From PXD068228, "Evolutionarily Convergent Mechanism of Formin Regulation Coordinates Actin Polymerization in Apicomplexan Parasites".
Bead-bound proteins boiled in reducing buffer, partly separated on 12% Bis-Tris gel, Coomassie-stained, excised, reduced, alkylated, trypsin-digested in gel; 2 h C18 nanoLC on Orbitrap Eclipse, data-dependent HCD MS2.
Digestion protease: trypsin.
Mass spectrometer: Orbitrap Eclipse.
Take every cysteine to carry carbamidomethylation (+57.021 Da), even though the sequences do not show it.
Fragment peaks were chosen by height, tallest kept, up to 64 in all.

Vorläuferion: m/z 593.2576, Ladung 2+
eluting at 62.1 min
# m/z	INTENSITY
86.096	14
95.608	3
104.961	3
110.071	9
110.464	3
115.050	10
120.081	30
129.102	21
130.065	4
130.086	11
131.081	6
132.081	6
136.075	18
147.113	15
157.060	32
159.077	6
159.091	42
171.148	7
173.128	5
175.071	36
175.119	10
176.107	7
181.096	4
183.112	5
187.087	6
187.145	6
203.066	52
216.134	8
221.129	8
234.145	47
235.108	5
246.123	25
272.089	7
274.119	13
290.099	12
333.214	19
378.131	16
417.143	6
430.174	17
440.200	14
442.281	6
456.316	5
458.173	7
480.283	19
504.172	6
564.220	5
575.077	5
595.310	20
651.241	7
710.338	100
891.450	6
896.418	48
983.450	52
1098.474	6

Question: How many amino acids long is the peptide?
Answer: A total of 10 residues.

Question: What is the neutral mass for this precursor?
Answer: (m/z − 1.00728) × 2 = 1184.501 Da.

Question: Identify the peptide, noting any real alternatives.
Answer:
- SDSWDDFVSK [99%]

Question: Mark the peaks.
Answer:
y6	710.338
y8	983.450
b2	203.066
y7	896.418
y2	234.145
imm(W)	159.091
a2	175.071
imm(F)	120.081
int SW-CO	246.123
y1-H2O	129.102
y5	595.310
y4	480.283
y3	333.214
int DDF	378.131
y1	147.113
y7-NH3++	440.200
int SW	274.119
b3	290.099
y1-NH3	130.086
y2-H2O	216.134
b4-H2O	458.173
b3-H2O	272.089
int WDD	417.143
y9	1098.474
int DSWD	504.172

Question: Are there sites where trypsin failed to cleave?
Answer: No missed cleavages.

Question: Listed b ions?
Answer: b2 and b3.

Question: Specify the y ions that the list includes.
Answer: y1, y2, y3, y4, y5, y6, y7, y8 and y9.